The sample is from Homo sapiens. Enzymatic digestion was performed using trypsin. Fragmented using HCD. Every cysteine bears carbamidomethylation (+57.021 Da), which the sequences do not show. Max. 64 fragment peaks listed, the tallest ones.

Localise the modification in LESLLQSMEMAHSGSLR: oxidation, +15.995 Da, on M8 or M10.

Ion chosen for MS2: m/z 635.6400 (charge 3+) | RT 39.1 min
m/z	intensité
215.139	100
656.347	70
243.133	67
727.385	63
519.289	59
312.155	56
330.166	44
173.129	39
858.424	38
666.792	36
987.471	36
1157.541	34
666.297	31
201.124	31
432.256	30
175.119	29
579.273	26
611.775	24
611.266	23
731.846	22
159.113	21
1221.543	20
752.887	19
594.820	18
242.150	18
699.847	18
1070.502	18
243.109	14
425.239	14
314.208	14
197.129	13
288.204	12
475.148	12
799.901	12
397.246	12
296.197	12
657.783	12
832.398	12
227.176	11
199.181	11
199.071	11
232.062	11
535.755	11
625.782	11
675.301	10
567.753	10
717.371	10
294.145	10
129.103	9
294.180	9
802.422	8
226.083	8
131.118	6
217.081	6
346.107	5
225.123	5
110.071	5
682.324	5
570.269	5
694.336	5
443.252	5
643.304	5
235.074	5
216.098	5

The modification is located at M8, i.e. LESLLQSM[+15.9949]EMAHSGSLR. Modification at M8 explains y8 at 858.424 and y9 at 987.471; modification at M10 does not.

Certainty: 90%
Annotated peaks: imm(H) at 110.07; internal SL-CO at 173.13; y1 at 175.12; internal ES-H2O at 199.07; internal LL-CO at 199.18; internal SL at 201.12; a2 at 215.14; internal QS at 216.10; internal ES at 217.08; b2-H2O at 225.12; internal LL at 227.18; internal SM[+15.9949] at 235.07; internal LQ at 242.15; b2 at 243.13; y2 at 288.20; internal SLL-H2O at 296.20; b3-H2O at 312.16; internal SLL at 314.21; b3 at 330.17; b4-H2O at 425.24; y4 at 432.26; b4 at 443.25; y5 at 519.29; y10-CH4SO(2+) at 535.76; y10(2+) at 567.75; y11-CH4SO(2+) at 579.27; y11(2+) at 611.27; y12-CH4SO(2+) at 643.30; y6 at 656.35; y12-H2O(2+) at 666.30; y12-NH3(2+) at 666.79; y12(2+) at 675.30; y13-CH4SO(2+) at 699.85; y7 at 727.39; y13(2+) at 731.85; y8 at 858.42; y9 at 987.47; y10-CH4SO at 1070.50; y11-CH4SO at 1157.54; y11 at 1221.54